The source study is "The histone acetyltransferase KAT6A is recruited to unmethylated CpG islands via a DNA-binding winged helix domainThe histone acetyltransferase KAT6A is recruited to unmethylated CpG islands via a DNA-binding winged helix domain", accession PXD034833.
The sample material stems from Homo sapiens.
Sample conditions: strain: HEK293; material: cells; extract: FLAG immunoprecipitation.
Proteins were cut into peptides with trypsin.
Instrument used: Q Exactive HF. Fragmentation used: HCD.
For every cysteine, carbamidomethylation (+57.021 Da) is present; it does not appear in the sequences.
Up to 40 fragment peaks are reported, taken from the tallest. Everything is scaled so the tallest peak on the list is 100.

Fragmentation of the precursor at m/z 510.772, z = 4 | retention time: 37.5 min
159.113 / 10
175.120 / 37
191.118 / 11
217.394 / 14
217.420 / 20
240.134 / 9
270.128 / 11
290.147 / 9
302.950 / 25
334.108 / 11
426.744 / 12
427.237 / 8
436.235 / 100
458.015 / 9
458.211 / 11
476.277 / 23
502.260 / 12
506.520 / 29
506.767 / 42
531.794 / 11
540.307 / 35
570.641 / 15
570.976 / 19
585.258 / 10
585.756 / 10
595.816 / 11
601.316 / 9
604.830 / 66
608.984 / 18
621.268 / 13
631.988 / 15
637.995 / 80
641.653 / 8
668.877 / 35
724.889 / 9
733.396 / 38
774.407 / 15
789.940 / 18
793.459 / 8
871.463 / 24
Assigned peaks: 175.120 y1 | 426.744 y7^2 | 476.277 y8^2 | 540.307 y9^2 | 604.830 y10^2 | 668.877 y11^2 | 733.396 y12^2 | 789.940 y13^2 | 570.641 y14^3 | 608.984 y15^3 | 637.995 y16^3 | 531.794 y9-NH3^2 | 724.889 y12-NH3^2 | 506.520 precursor-NH3^4 | 334.108 int(SDM) | 506.767 precursor-NH3^4+i | 570.976 y14^3+i
Top candidate: KSDMLEKEQVAHIRAER
Est. probability: 0.99
Competing matches: none
Elemental formula: C85H146N28O28S
Calculated monoisotopic mass: 2039.0582 Da
Share of listed intensity explained: 57%
Bonds covered: 11 of 16
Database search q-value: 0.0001
From protein: Serine/threonine-protein kinase 38-like (STK38L, Q9Y2H1)
Protein positions: 123-139
Species: Homo sapiens